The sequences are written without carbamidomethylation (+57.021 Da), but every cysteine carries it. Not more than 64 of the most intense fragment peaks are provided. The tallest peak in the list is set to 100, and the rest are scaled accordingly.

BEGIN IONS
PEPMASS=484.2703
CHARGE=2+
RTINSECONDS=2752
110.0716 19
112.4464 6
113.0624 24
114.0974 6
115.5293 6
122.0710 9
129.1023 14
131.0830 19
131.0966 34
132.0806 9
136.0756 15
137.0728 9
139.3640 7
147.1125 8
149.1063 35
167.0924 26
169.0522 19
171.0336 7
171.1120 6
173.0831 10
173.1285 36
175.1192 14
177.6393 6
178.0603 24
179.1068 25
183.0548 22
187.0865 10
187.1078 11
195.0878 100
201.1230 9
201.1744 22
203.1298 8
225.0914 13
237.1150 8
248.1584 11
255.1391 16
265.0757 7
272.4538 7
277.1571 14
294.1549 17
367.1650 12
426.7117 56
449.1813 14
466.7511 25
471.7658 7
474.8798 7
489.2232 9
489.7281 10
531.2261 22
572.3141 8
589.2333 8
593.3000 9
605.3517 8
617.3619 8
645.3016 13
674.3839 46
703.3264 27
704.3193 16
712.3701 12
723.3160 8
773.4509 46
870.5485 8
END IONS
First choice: GHVGEIISR
Probability: 99%
Also possible: -
Modifications: none
Error: +1.4 ppm
Cleavages seen: 5 of 8
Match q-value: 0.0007
Order not shown by the fragments: G1-H2, E5-I6, I7-S8
Fragment annotation: {"110.0716": "immonium H", "167.0924": "a2", "175.1192": "y1", "195.0878": "b2", "294.1549": "b3", "593.3000": "b6", "617.3619": "y5", "674.3839": "y6", "773.4509": "y7"}

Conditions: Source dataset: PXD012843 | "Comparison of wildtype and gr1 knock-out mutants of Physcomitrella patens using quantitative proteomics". Source species: Physcomitrium patens. The sample: material: protonema; treatment: low light; mixed genotypes: wild type background (plastid roGFP2 sensor line) and gr1 knockout. Protease used: trypsin. Instrument: Q Exactive, HCD.